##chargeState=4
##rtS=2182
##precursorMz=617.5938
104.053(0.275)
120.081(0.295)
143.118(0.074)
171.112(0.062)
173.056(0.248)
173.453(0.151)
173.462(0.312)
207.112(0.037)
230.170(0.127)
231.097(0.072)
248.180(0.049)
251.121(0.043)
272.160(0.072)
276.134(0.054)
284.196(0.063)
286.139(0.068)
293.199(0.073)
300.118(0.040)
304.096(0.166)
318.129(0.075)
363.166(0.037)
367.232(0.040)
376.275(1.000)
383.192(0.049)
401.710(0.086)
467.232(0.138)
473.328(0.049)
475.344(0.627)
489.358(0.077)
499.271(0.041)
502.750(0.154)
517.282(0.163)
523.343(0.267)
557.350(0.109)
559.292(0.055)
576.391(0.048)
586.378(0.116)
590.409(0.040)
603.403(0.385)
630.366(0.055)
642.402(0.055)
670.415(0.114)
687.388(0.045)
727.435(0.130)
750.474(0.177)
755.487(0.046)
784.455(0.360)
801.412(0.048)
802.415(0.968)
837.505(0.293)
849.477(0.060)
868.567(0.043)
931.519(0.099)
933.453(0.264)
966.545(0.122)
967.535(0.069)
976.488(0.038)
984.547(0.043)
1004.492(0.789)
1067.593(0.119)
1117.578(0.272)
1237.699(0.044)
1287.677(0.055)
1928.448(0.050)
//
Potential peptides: {"(+229.16)-EGTIGDMAILGITESFQVK(+229.16)": 0.99}
Formula: C104[13C]8H185N23[15N]2O34S
Monoisotopic mass: 2466.3446 Da
Error: +0.6 ppm
Intensity explained: 72%
Backbone bonds with an ion: 16 of 18
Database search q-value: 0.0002
Protein match: T-complex protein 1 subunit beta (CCT2, P78371)
Location: 482-500
Precursor neutral mass: 2466.346 Da
Order taken from the database: E1-T3
Annotation:
immonium M 104.053
immonium F 120.081
internal IG-CO 143.118
internal IG 171.112
internal GD 173.056
tag ion 230.170
internal TE 231.097
internal GTI 272.160
internal FQ 276.134
internal ILG 284.196
internal IGD 286.139
internal TES-H2O 300.118
internal GDM 304.096
internal TES 318.129
internal SFQ 363.166
y1+ 376.275
y2+ 475.344
b3-H2O+ 499.271
b3+ 517.282
y3-NH3+ 586.378
y3+ 603.403
b4+ 630.366
b5+ 687.388
y4+ 750.474
b6+ 802.415
y5+ 837.505
b7+ 933.453
y6+ 966.545
y16-NH3++ 967.535
b8+ 1004.492
y7+ 1067.593
b9+ 1117.578
y9+ 1237.699
b11+ 1287.677

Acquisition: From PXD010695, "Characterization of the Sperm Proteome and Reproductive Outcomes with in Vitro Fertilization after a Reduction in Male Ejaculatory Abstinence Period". The analysed material came from Homo sapiens. Experimental condition: material: sperm from semen; clinical group: normal. Digestion protease: trypsin. Precursors were fragmented using HCD; instrument: Orbitrap Fusion.